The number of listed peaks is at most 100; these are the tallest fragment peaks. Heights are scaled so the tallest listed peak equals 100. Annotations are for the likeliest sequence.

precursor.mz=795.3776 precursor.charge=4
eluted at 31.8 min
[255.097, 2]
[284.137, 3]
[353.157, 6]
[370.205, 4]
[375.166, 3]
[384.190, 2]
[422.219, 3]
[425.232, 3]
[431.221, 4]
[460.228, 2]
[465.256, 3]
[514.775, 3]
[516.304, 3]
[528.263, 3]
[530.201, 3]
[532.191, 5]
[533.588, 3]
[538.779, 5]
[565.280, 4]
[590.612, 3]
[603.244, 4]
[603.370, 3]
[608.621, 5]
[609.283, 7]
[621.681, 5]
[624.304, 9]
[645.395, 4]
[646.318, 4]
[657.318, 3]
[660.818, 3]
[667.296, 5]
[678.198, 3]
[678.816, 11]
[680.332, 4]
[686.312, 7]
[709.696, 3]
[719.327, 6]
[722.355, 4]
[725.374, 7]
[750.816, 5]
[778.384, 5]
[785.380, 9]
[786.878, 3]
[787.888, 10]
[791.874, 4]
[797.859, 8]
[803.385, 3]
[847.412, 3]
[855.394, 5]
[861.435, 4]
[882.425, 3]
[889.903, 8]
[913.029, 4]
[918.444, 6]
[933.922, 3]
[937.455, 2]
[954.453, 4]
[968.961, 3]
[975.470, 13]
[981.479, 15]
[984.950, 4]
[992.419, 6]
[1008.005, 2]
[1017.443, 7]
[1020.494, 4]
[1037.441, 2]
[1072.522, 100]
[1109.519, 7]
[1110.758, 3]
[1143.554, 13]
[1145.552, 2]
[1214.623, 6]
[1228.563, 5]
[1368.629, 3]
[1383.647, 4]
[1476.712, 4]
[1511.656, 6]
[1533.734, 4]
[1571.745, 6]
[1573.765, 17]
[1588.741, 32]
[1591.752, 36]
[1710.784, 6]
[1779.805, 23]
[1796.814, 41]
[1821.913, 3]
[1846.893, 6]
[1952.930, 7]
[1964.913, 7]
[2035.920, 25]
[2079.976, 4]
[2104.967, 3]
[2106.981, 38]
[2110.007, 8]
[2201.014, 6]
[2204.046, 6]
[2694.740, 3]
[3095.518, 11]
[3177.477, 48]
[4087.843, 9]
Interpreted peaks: 255.097 -> b2-CH4SO, 370.205 -> y4-H2O, 422.219 -> y8-H2O^2, 431.221 -> y8^2, 516.304 -> y5, 528.263 -> y11-NH3^2, 678.816 -> b12^2, 855.394 -> b15^2, 861.435 -> y8, 889.903 -> b16-H2O^2, 918.444 -> y9, 975.470 -> y10, 1072.522 -> y11, 1143.554 -> y12, 1214.623 -> y13, 1228.563 -> b11, 1779.805 -> b16-NH3, 1796.814 -> b16, 1964.913 -> b18, 2035.920 -> b19, 2106.981 -> b20, 2204.046 -> b21
Ranked matches: {"(ac)-M(ox)EEGGRDKAPVQPQQSPAAAPGGTDEKPSGK": "90%"}
Modifications: acetylation on the N-terminus and oxidation on M1 | Formula: C131H212N40O50S | Theoretical neutral mass: 3177.4997 Da | Mass error: -5.8 ppm | Matched intensity: 41% | Backbone bonds with an ion: 11 of 30 | Protein match: 26S proteasome non-ATPase regulatory subunit 2 (PSMD2, Q13200) | Precursor neutral mass: 3177.481 Da

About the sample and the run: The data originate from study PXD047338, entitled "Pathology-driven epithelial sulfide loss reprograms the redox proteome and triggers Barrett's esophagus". The sample comes from Homo sapiens. Conditions of this sample: material: esophageal biopsy. The digest was prepared with trypsin. Measured on timsTOF Pro 2.